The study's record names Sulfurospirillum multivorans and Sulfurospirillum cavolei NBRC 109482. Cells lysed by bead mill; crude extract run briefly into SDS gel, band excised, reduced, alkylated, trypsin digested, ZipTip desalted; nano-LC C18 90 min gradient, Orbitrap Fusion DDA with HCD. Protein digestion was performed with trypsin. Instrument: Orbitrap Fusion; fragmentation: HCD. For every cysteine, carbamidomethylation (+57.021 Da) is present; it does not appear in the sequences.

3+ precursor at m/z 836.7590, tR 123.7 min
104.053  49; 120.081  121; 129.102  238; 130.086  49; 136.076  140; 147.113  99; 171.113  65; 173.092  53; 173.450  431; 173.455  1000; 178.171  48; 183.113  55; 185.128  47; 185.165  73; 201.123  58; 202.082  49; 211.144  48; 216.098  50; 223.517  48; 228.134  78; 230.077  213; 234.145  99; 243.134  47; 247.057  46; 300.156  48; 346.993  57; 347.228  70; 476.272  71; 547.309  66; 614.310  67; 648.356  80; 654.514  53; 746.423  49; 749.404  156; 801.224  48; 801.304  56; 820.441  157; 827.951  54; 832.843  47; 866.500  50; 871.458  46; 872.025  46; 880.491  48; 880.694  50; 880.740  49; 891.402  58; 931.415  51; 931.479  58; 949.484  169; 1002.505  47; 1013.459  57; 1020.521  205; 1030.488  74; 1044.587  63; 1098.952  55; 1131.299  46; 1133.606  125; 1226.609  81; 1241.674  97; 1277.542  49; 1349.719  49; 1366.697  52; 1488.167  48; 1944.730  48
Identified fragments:
104.053 M immonium
129.102 y1-H2O
130.086 y1-NH3
147.113 y1
202.082 a2
230.077 b2
234.145 y2
347.228 y3
476.272 y4
547.309 y5
648.356 y6
749.404 y7
801.304 b7-NH3
820.441 y8
931.415 b8
931.479 y9-H2O
949.484 y9
1002.505 y10-H2O
1013.459 b9-NH3
1020.521 y10
1030.488 b9
1133.606 y11
1226.609 b11-H2O
Interpretation: DNMTNLELVLTMLAEATTAEISK
Confidence: near certain, 99%
Close rivals: none in contention
Elemental formula: C106H182N26O39S2 | Monoisotopic mass: 2507.2499 Da | Matched intensity: 39% | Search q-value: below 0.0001 | Protein match: Prophage antirepressor-like protein (SMUL_1145, A0AA86AKL1) | Residues: 199-221 | Measured neutral mass: 2507.255 Da | Stretches of unproven order: D1-N2, M3-L8, L10-M12